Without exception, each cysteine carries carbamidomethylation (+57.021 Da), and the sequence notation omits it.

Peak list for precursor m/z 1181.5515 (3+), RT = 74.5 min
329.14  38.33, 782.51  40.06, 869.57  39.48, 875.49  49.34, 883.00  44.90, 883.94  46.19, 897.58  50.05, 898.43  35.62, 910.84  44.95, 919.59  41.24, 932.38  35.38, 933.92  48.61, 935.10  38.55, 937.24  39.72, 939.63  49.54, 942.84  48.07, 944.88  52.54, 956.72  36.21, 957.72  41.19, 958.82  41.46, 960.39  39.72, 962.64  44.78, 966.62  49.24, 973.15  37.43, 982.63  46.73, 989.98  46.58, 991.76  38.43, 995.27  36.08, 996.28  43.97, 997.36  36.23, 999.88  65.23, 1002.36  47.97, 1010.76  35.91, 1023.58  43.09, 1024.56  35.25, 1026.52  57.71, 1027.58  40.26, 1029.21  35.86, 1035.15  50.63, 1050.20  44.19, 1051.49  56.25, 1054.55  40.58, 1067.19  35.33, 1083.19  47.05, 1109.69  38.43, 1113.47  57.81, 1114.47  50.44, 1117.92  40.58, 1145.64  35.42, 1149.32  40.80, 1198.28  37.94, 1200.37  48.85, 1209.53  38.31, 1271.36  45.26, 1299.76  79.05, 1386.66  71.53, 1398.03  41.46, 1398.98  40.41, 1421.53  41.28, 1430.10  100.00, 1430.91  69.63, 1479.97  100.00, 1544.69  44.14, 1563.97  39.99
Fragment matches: b4 (329.14), b19^2 (897.58), y9 (1026.52), y9 13C (1027.58), b24^2 (1083.19), y10 (1113.47), y10 13C (1114.47), b13 (1145.64), y22^2 (1149.32), y29^2 (1430.10)
Best hit: GTVAQEVSSSGAATAYTLVADGGAQHSPQSM[Oxidation]ASFSR [tentative]
Measured neutral mass: 3541.633 Da

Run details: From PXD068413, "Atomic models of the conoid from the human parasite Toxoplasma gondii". Sample source (organism): Toxoplasma gondii. The proteins were cleaved with trypsin. Instrument of acquisition: Orbitrap Eclipse. Fragment tolerance: 0.5 m/z.